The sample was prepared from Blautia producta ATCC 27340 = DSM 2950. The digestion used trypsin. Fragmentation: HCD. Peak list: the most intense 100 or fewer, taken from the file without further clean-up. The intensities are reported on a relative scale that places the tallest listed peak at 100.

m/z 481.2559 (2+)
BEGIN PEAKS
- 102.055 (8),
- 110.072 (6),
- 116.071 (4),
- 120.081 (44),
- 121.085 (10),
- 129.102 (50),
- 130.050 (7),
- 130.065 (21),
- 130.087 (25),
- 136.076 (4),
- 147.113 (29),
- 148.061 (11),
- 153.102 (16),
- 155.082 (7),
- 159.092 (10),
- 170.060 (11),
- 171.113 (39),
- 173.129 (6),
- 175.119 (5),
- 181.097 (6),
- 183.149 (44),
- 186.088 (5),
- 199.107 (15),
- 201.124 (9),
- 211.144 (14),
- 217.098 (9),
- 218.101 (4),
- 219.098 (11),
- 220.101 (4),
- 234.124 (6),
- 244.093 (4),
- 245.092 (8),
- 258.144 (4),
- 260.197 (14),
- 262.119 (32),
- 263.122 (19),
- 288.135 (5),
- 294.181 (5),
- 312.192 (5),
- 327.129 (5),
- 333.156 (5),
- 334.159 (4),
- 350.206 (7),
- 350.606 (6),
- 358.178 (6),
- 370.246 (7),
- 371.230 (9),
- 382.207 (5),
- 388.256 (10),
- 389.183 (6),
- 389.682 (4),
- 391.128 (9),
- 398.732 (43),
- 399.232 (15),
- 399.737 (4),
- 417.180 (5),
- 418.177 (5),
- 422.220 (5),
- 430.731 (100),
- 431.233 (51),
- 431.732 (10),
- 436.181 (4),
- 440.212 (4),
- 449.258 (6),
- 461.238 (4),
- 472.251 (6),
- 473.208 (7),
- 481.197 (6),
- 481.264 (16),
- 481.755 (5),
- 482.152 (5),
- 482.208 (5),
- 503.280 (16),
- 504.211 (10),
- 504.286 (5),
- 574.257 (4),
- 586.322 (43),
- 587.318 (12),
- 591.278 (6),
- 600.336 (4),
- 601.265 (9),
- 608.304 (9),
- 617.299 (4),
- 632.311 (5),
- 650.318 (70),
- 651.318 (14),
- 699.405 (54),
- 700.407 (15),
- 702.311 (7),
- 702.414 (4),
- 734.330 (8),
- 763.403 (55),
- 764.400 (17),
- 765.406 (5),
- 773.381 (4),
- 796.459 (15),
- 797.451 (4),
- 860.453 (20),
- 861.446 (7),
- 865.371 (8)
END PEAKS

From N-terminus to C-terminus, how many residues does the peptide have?
8 amino acid residues.

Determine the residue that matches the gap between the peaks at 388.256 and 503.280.
Subtraction gives 115.024, which matches the residue mass of aspartate (D) (115.027).

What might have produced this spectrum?
TPIM[Oxidation]DQLK
Assignment confidence: near certain
Competing matches: -

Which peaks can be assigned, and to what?
m/z 129.102: y1-H2O+
m/z 130.087: y1-NH3+
m/z 147.113: y1+
m/z 171.113: a2+
m/z 181.097: b2-H2O+
m/z 199.107: b2+
m/z 260.197: y2+
m/z 294.181: b3-H2O+
m/z 312.192: b3+
m/z 350.206: y6-CH4SO++
m/z 358.178: internal PIM[Oxidation]
m/z 370.246: y3-H2O+
m/z 371.230: y3-NH3+
m/z 382.207: y6++
m/z 388.256: y3+
m/z 391.128: internal M[Oxidation]DQ
m/z 398.732: y7-CH4SO++
m/z 399.232: y7-CH4SO++ isotope
m/z 399.737: y7-CH4SO++ 2nd isotope
m/z 422.220: y7-NH3++
m/z 430.731: y7++
m/z 431.233: y7++ isotope
m/z 431.732: y7++ 2nd isotope
m/z 449.258: prec-CH4SO++
m/z 472.251: prec-H2O++
m/z 473.208: internal PIM[Oxidation]D
m/z 503.280: y4+
m/z 504.211: internal IM[Oxidation]DQ
m/z 504.286: y4+ isotope
m/z 574.257: b5+
m/z 586.322: y5-CH4SO+
m/z 601.265: internal PIM[Oxidation]DQ
m/z 632.311: y5-H2O+
m/z 650.318: y5+
m/z 651.318: y5+ isotope
m/z 699.405: y6-CH4SO+
m/z 700.407: y6-CH4SO+ isotope
m/z 702.311: b6+
m/z 763.403: y6+
m/z 764.400: y6+ isotope
m/z 765.406: y6+ 2nd isotope
m/z 796.459: y7-CH4SO+
m/z 860.453: y7+